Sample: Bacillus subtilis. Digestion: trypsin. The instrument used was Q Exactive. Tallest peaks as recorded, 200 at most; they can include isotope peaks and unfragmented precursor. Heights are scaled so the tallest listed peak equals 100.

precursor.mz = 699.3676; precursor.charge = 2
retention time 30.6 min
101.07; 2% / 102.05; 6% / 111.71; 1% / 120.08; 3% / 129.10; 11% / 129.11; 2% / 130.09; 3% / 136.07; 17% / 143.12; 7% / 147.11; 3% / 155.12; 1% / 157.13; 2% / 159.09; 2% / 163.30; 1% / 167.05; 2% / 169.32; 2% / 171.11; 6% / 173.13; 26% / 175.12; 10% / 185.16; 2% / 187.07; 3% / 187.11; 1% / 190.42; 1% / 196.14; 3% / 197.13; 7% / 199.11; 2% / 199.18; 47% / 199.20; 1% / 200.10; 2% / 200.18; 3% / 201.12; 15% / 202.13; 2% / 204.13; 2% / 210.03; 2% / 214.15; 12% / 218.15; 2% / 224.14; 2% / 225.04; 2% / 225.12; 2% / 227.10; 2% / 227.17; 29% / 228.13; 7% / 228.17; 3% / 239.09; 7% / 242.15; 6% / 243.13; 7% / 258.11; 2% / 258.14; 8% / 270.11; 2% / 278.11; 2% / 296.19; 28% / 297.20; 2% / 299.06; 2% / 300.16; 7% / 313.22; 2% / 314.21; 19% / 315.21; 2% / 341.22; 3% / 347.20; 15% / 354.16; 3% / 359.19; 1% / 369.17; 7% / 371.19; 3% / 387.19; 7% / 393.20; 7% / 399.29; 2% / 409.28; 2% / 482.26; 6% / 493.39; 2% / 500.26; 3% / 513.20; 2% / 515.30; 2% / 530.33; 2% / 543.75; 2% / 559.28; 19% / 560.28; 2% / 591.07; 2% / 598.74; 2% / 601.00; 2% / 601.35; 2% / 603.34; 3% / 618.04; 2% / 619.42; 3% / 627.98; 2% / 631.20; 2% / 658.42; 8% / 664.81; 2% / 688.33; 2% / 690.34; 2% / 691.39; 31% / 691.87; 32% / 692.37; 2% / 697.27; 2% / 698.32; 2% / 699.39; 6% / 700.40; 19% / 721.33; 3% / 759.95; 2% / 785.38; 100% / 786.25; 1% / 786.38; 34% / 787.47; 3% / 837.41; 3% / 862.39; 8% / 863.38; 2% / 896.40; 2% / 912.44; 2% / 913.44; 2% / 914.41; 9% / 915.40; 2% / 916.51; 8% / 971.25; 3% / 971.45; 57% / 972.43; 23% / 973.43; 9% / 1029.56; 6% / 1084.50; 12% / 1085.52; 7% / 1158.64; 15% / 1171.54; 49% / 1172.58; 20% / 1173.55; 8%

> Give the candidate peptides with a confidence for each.
LISIGEPQ[+0.9840]PDATR (0.99)

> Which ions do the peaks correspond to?
785.38 -> y7, 971.45 -> y9, 1171.54 -> y11, 199.18 -> a2, 786.38 -> y7 isotope, 227.17 -> b2, 296.19 -> b3-H2O, 173.13 -> internal IS-CO, 314.21 -> b3, 559.28 -> y5, 347.20 -> y3, 201.12 -> internal IS, 1084.50 -> y10, 175.12 -> y1, 914.41 -> y8, 258.14 -> internal SIG, 387.19 -> internal SIGE, 300.16 -> internal IGE, 393.20 -> y7++, 143.12 -> internal IG-CO, 102.05 -> imm(E), 171.11 -> internal IG, 187.07 -> internal GE, 200.18 -> a2 isotope, 228.17 -> b2 isotope, 297.20 -> b3-H2O isotope, 896.40 -> y8-H2O, 409.28 -> b4-H2O, 560.28 -> y5 isotope, 915.40 -> y8 isotope, 227.10 -> internal EP, 688.33 -> y6, 202.13 -> internal IS isotope, 315.21 -> b3 isotope, 199.11 -> internal EP-CO

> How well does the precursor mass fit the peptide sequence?
The m/z calculates to 699.3672, so the error is +0.6 ppm.

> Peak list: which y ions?
y1, y3, y5, y6, y7, y8, y9, y10 and y11.

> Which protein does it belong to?
Pyruvate carboxylase (pyc, Q9KWU4), residues 1030 to 1042.

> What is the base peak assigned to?
At m/z 785.38 the ion is y7, which denotes the last 7 residues (PQPDATR), charge 1+.